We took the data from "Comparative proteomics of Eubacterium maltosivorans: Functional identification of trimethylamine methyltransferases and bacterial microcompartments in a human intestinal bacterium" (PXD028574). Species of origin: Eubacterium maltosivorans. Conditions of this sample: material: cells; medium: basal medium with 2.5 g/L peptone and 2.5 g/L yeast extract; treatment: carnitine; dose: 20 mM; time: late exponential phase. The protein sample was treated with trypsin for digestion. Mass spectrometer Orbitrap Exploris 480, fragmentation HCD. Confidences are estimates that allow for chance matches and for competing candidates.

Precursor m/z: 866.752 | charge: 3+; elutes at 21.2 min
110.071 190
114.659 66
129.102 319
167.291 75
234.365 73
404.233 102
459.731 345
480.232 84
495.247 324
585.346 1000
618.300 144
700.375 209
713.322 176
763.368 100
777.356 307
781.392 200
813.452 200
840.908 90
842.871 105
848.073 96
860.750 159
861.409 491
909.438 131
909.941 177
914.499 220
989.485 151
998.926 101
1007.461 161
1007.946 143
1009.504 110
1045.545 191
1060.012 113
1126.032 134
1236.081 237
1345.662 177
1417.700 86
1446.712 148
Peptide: KGYMTTVHAYTGDQMTLDGPQRK
Match confidence: 0.99
Modified residues: none
Molecular formula: C111H176N32O36S2
Theoretical neutral mass: 2597.2366 Da
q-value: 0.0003
Protein match: Glyceraldehyde-3-phosphate dehydrogenase (gap, A0A4P9CD46)
Location: 173-195
Protein's organism: Eubacterium maltosivorans
Order not shown by the fragments: K1-M4, T6-V7, G12-D13, G19-K23
Ions assigned: {"y5": 585.35, "b8²⁺": 459.73, "b9²⁺": 495.25, "y1-H2O": 129.10, "b14²⁺": 777.36, "y8": 914.50, "y6": 700.38, "y7": 813.45, "b7": 781.39, "y9": 1045.55, "Imm-H": 110.07, "y16²⁺ iso1": 909.94, "y12": 1345.66, "b13²⁺": 713.32, "b18²⁺": 1007.46, "parent-H2O³⁺": 860.75, "b9": 989.49, "y13": 1446.71, "b11-H2O²⁺": 618.30, "y16²⁺": 909.44, "y19²⁺": 1060.01, "y18²⁺": 1009.50, "b15²⁺": 842.87, "b18-NH3²⁺": 998.93, "b7-H2O": 763.37, "y15²⁺": 840.91, "b4": 480.23}